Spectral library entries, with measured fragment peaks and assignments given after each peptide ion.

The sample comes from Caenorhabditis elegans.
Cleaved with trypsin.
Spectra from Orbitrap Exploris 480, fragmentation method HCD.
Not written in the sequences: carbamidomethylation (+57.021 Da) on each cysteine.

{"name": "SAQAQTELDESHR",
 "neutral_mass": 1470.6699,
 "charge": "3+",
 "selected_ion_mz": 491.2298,
 "masses": [131.081, 159.076, 643.281, 469.311, 756.362, 799.429, 986.447, 885.415, 157.132, 648.296, 175.118, 549.249, 200.101, 231.094, 136.074, 129.102, 593.271, 640.289, 493.728, 528.251, 185.128, 155.082, 349.665, 311.129, 810.353, 475.215, 193.212, 399.203, 394.171, 650.807],
 "heights": [100, 44, 43, 41, 39, 39, 33, 28, 27, 26, 24, 24, 23, 20, 20, 19, 17, 17, 16, 16, 16, 15, 15, 15, 14, 14, 13, 13, 12, 11],
 "ion": ["a2", "b2", "y5", "", "y6", "", "y8", "y7", "", "y11-H2O(2+)", "y1", "y9-NH3(2+)", "internal AQ", "", "", "", "y10(2+)", "b12-H2O(2+)", "y8(2+)", "y4", "", "", "", "", "", "", "", "y3", "", ""]}
Posterior probability: 99%